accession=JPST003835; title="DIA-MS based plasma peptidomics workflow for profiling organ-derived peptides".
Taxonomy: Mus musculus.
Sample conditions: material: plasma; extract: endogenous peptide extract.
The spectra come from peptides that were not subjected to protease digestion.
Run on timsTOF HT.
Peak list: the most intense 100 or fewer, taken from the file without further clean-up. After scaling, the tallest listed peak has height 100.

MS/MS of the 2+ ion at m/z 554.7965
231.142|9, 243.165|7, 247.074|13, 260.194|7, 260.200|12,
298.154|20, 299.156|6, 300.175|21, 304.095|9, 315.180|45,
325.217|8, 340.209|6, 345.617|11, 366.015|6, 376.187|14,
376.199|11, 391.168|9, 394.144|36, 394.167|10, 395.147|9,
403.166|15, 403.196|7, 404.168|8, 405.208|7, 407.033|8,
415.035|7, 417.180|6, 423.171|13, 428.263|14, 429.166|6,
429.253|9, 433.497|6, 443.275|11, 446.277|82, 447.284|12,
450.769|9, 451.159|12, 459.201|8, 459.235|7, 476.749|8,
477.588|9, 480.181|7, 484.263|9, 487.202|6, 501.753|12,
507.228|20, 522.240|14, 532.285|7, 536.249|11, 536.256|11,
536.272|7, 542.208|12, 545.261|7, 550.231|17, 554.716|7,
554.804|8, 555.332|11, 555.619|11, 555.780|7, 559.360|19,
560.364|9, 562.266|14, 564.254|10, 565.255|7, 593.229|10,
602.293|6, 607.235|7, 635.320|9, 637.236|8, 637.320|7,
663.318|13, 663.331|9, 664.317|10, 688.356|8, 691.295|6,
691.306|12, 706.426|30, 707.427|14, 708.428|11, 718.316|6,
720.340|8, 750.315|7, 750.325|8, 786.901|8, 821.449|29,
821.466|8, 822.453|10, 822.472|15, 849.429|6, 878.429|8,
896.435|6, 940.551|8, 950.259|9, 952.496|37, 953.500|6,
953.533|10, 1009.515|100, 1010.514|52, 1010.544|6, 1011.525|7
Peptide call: VGMDFIWKI (0.99)
Modifications: none | Explained intensity: 51% | Bonds covered: 7 of 8 | Species: Mus musculus | Order taken from the database: K8-I9
Annotation: y2-NH3 (243.165), y2 (260.200), int. GMD (304.095), int. DFI (376.187), int. MDF (394.144), int. MDF isotope (395.147), b4 (403.166), b4 isotope (404.168), y3-H2O (428.263), y3-NH3 (429.253), y3 (446.277), y3 isotope (447.284), y7 2+ (476.749), int. MDFI (507.228), a5 (522.240), b5 (550.231), y4 (559.360), y4 isotope (560.364), int. DFIW (562.266), a6 (635.320), b6 (663.318), b6 isotope (664.317), y5 (706.426), y5 isotope (707.427), y5 2nd isotope (708.428), y6 (821.449), y6 isotope (822.453), y7 (952.496), y7 isotope (953.500), y8 (1009.515), y8 isotope (1010.514), y8 2nd isotope (1011.525)